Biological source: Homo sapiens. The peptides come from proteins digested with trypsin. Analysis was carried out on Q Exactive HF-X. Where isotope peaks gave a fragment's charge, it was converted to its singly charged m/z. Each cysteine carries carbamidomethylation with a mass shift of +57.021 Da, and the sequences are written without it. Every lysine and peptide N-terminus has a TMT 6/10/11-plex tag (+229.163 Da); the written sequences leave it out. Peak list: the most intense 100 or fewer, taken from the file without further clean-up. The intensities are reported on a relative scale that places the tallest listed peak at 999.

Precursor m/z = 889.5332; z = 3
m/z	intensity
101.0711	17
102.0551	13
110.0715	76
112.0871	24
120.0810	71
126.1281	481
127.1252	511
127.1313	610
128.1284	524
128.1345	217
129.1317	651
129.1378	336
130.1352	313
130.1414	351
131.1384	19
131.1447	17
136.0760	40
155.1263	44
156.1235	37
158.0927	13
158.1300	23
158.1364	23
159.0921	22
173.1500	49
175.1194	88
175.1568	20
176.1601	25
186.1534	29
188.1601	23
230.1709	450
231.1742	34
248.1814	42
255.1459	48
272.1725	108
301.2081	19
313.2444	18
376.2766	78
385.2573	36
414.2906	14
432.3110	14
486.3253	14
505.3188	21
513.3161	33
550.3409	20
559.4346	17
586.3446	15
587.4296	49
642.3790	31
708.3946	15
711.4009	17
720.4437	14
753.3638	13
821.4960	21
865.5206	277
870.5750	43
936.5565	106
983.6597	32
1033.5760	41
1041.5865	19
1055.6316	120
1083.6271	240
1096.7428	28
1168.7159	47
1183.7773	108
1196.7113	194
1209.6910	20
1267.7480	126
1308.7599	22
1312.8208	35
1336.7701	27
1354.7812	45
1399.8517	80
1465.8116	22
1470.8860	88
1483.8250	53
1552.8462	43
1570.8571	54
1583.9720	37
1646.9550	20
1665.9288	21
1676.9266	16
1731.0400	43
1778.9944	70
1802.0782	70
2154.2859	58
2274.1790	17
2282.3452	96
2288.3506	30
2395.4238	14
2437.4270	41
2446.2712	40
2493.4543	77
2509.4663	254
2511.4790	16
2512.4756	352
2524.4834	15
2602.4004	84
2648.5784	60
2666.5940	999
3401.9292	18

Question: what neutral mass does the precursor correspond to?
2665.578 Da, from (m/z − 1.00728) × 3.

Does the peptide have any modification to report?
Nope.

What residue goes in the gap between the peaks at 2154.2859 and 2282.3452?
A difference of 128.0593 is observed; it matches glutamine (Q), residue mass 128.0586.

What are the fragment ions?
101.07 Imm-Q, 102.06 Imm-E, 112.09 Imm-R-NH3, 120.08 Imm-F, 126.13 tag reporter, 127.13 tag reporter, 127.13 tag reporter, 128.13 tag reporter, 128.13 tag reporter, 129.13 tag reporter, 129.14 tag reporter, 130.14 tag reporter, 130.14 tag reporter, 131.14 tag reporter, 131.14 tag reporter, 136.08 Imm-Y, 158.09 y1-NH3, 175.12 y1, 230.17 intact tag, 231.17 intact tag M+1, 255.15 y2-NH3, 272.17 y2, 385.26 y3, 486.33 int(KQ), 513.32 y4, 559.43 a1, 587.43 b1, 865.52 b3, 870.58 y5, 936.56 b4, 983.66 y6, 1055.63 a5, 1083.63 b5, 1096.74 y7, 1168.72 a6, 1183.78 y8, 1196.71 b6, 1267.75 b7, 1312.82 y9, 1336.77 b8-H2O, 1354.78 b8, 1399.85 y10, 1465.81 b9-H2O, 1470.89 y11, 1483.83 b9, 1552.85 b10-H2O, 1570.86 b10, 1583.97 y12, 1665.93 b11-H2O, 1731.04 y13, 1802.08 y14, 2154.29 b13, 2282.35 b14, 2395.42 b15, 2666.59 prec

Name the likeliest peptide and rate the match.
KYDAFLASESLIKQIPR [0.99]

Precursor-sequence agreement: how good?
The error is +0.1 ppm relative to the theoretical m/z of 889.5331.